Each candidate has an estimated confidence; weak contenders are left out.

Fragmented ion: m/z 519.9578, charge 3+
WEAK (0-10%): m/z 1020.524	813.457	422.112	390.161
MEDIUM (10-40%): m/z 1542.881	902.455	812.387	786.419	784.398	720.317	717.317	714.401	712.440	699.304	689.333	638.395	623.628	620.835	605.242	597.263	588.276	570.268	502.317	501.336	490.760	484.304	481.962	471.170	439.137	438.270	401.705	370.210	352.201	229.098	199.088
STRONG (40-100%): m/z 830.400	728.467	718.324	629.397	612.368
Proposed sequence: SYHLSELVQQILK [0.90]
Monoisotopic mass: 1556.8562 Da | Precursor mass error: -3.0 ppm | Backbone bonds with an ion: 5 of 12 | From protein: DNA polymerase alpha catalytic subunit (Pola1, P33609) | Protein's organism: Mus musculus | Residues the ladder does not order: S1-S5, Q10-K13
Explained peaks:
370.210  internal-QQI
484.304  y4-NH3
501.336  y4
570.268  b5-H2O
588.276  b5
612.368  y5-NH3
629.397  y5
699.304  b6-H2O
717.317  b6
728.467  y6
812.387  b7-H2O
830.400  b7

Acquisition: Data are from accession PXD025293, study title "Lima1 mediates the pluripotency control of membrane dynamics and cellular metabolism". The sample originates from Mus musculus. Sample conditions: treatment: proximity-dependent biotinylation of Lima1 interactors; extract: anti-biotin antibody enrichment of biotinylated peptides. The protease here was trypsin. Mass spectrometer: timsTOF Pro. Fragment peaks have been charge-reduced to 1+ wherever their charge could be determined.